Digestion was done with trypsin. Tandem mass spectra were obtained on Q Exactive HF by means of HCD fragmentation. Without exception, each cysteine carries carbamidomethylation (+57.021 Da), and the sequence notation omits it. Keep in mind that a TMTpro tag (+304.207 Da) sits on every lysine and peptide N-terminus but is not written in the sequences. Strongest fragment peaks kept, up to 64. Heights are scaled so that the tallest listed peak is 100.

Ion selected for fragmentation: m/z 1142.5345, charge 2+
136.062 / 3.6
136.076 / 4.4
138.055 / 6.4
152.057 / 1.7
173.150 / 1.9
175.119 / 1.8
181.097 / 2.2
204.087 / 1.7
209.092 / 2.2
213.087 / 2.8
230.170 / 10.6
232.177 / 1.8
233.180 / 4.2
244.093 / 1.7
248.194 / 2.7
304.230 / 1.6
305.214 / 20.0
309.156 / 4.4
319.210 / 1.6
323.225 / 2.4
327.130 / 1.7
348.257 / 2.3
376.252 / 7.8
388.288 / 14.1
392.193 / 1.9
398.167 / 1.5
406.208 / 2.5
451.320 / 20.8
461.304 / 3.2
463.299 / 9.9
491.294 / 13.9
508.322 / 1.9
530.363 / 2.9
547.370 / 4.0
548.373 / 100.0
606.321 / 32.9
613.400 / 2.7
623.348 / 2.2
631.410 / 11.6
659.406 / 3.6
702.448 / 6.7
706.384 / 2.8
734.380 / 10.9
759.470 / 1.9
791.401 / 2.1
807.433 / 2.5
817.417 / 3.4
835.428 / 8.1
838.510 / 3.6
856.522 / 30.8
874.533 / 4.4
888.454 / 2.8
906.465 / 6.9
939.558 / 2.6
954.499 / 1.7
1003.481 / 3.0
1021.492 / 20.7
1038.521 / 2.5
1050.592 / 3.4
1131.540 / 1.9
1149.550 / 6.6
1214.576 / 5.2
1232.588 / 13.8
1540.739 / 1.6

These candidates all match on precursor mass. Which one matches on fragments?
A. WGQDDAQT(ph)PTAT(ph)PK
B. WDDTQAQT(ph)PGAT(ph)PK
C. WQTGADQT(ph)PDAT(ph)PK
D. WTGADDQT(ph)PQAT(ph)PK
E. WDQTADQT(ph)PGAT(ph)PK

Best fit: E

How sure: 99%
Annotated peaks: DQ internal 244.093, intact tag 305.214, y1 451.320, a1 463.299, b1 491.294, y2-H2O 530.363, y2 548.373, b2 606.321, y3-H3PO4 631.410, y4-H3PO4 702.448, a3 706.384, b3 734.380, y5-H3PO4 759.470, a4 807.433, b4-H2O 817.417, b4 835.428, y6-H3PO4 856.522, b5-H2O 888.454, b5 906.465, y6 954.499, b6-H2O 1003.481, b6 1021.492, b7-H2O 1131.540, b7 1149.550, b8-H3PO4 1232.588